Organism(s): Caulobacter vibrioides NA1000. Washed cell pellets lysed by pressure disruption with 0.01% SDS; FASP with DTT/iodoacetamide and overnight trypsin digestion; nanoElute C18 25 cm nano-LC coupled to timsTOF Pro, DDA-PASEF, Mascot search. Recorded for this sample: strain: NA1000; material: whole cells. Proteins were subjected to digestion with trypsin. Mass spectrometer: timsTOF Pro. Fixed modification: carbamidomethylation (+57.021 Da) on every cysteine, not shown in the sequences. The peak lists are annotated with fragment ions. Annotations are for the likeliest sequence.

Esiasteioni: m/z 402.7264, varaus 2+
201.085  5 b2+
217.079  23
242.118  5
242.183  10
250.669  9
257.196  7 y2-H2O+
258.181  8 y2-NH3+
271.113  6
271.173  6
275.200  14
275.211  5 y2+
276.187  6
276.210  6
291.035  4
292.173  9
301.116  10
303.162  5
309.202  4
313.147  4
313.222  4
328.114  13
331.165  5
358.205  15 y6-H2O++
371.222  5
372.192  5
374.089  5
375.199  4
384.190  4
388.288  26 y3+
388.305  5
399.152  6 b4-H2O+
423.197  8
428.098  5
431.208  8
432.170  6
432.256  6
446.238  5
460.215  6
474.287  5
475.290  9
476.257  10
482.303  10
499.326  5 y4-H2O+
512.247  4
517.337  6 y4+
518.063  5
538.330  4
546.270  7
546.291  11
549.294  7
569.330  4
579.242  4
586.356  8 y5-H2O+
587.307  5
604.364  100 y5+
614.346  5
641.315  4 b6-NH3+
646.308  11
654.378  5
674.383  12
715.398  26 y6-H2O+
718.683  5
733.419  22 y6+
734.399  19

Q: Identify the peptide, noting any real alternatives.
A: AESELKK, 0.95

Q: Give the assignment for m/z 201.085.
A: m/z: 201.085 | Ion: b2+ | Description: the first 2 residues (AE), charge 1+